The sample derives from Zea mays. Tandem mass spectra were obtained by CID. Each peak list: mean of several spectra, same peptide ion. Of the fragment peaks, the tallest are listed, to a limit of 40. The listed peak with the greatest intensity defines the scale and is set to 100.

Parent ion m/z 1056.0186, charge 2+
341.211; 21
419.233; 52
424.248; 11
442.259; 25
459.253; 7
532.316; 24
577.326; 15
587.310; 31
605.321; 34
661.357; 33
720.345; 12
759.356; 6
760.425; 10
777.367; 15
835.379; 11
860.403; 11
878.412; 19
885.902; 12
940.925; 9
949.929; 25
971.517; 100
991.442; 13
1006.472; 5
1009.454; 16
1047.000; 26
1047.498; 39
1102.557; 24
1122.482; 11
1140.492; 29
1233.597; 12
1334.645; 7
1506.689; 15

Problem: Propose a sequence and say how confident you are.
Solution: VLQTYN[Deamidated]GTMMPNVELPFR (confident, 99%)

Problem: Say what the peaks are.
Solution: 341.211 [b3], 419.233 [y3], 424.248 [b4-H2O], 442.259 [b4], 532.316 [y4], 577.326 [a5], 587.310 [b5-H2O], 605.321 [b5], 661.357 [y5], 720.345 [b6], 759.356 [b7-H2O], 760.425 [y6], 777.367 [b7], 835.379 [y14++], 860.403 [b8-H2O], 878.412 [b8], 885.902 [y15++], 940.925 [y16-H2O++], 949.929 [y16++], 971.517 [y8], 991.442 [b9-H2O], 1006.472 [y17++], 1009.454 [b9], 1047.000 [precursor-H2O++], 1047.498 [precursor-NH3++], 1102.557 [y9], 1122.482 [b10-H2O], 1140.492 [b10], 1233.597 [y10], 1334.645 [y11], 1506.689 [y13]

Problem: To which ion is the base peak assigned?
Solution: The peak at m/z 971.517 belongs to y8, i.e. the last 8 residues (PNVELPFR), charge 1+.

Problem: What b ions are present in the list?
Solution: b3, b4, b5, b6, b7, b8, b9 and b10.

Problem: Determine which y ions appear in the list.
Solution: y3, y4, y5, y6, y8, y9, y10, y11, y13, y14, y15, y16 and y17.

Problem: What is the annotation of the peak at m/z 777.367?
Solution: The ion observed at m/z 777.367 is b7. It represents the first 7 residues (VLQTYNG), charge 1+.